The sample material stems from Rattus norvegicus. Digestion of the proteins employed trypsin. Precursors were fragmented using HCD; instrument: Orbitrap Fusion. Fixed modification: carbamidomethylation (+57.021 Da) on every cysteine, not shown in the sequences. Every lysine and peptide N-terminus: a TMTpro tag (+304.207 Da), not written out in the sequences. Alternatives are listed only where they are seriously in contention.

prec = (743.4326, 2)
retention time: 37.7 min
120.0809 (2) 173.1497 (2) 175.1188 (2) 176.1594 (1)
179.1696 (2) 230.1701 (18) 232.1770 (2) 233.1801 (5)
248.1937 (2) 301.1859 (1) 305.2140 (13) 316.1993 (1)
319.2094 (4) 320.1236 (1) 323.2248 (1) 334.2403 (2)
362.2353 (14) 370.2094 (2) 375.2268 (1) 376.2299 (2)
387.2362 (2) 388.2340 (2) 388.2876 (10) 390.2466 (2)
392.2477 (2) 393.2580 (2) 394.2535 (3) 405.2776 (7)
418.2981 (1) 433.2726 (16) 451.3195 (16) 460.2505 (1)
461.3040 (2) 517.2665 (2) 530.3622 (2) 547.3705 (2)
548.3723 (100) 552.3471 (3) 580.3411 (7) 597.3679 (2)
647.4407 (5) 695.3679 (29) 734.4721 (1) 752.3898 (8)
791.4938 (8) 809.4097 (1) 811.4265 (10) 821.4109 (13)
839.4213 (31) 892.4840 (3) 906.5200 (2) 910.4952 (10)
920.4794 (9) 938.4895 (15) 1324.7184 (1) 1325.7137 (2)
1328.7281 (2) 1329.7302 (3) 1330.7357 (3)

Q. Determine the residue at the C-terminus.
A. Residue: lysine (K).

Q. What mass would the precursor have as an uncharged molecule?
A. 1484.851 Da [(m/z − 1.00728) × 2].

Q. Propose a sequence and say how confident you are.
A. GAFDGSVPK (confident, 99%)

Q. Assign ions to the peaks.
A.
y1	451.3195
y2	548.3723
y3	647.4407
y4	734.4721
y5	791.4938
y6	906.5200
b1	362.2353
b2	433.2726
b3	580.3411
b4	695.3679
b5	752.3898
b6	839.4213
b7	938.4895
y2-H2O	530.3622
b6-H2O	821.4109
b7-H2O	920.4794
a1	334.2403
a2	405.2776
a3	552.3471
a6	811.4265
a7	910.4952
internal FDG	320.1236
F immonium	120.0809
whole tag	305.2140